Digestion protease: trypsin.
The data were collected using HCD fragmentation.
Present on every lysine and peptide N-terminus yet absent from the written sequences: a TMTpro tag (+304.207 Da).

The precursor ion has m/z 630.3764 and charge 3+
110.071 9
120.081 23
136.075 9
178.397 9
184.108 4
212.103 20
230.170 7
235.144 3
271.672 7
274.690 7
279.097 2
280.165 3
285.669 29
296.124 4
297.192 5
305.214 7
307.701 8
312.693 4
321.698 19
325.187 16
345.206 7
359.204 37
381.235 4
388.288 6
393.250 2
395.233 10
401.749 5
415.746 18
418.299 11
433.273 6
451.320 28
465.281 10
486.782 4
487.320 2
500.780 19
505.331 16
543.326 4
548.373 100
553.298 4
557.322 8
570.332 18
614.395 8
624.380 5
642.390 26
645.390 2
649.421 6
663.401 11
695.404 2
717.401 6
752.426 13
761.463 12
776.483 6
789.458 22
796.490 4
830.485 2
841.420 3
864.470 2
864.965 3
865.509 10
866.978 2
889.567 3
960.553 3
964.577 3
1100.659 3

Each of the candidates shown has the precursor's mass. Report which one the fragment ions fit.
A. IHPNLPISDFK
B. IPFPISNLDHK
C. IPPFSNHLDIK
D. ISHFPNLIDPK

D fits best. Number of matched b and y ions: 2 for A, 2 for B, 3 for C and 15 for D.

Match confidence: 99%
Ion assignments: {"imm. H": 110.07, "imm. F": 120.08, "int PN-CO": 184.11, "int PN": 212.10, "y2++": 274.69, "whole tag": 305.21, "b3-H2O++": 312.69, "b3++": 321.70, "int PNL": 325.19, "b4++": 395.23, "b1": 418.30, "y1": 451.32, "b2-H2O": 487.32, "b6++": 500.78, "b2": 505.33, "y2": 548.37, "int PNLID": 553.30, "b7++": 557.32, "a3": 614.40, "b3": 642.39, "y3-H2O": 645.39, "y3": 663.40, "a4": 761.46, "y4": 776.48, "b4": 789.46, "y5": 889.57, "y7": 1100.66}